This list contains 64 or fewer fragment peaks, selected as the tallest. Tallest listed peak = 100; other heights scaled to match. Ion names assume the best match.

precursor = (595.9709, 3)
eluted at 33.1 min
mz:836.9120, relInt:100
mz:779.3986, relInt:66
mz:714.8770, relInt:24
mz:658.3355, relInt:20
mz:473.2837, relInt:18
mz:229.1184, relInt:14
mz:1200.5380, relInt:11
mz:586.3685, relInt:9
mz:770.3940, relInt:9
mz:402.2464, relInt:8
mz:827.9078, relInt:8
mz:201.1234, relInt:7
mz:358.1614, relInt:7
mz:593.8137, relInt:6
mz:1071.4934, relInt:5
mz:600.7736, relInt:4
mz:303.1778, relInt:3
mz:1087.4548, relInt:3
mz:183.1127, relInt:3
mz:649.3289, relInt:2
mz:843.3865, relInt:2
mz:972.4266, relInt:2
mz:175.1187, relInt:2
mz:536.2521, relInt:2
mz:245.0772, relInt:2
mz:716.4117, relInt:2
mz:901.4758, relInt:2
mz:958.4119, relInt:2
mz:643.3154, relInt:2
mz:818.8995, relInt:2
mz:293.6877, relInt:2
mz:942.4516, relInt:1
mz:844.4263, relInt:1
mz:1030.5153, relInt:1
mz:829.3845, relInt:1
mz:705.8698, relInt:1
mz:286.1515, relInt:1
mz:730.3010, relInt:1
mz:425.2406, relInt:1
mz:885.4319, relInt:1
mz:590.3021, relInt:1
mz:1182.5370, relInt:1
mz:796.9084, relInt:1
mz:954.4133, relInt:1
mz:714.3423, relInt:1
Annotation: y1 (175.1187) | a2 (201.1234) | b2 (229.1184) | int. DE (245.0772) | y2-17 (286.1515) | y5^2+ (293.6877) | y2 (303.1778) | b3 (358.1614) | y3 (402.2464) | y4 (473.2837) | b9^2+ (536.2521) | y5 (586.3685) | precursor-17^3+ (590.3021) | y10^2+ (593.8137) | b10^2+ (600.7736) | y11-18^2+ (649.3289) | y11^2+ (658.3355) | y12-18^2+ (705.8698) | y12^2+ (714.8770) | y13-18^2+ (770.3940) | y13^2+ (779.3986) | y14-18^2+ (827.9078) | y14^2+ (836.9120) | b7 (885.4319) | y8 (901.4758) | b8 (942.4516) | y9 (1030.5153) | b9 (1071.4934) | b10-18 (1182.5370) | b10 (1200.5380)
Proposed peptides:
  IDELEREGEELAVQR (prob. 99%)
PTMs: none
Chemical formula: C74H124N22O29
Error: +0.2 ppm
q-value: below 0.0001
Measured neutral mass: 1784.891 Da
Order not shown by the fragments: none

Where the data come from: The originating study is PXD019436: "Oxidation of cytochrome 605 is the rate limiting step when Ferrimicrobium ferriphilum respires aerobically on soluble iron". In terms of species, the sample is from Ferrimicrobium acidiphilum DSM 19497. Recorded for this sample: strain: DSM 19497; material: cells. Proteins were digested with trypsin. Instrument: Orbitrap Fusion (fragmentation by HCD).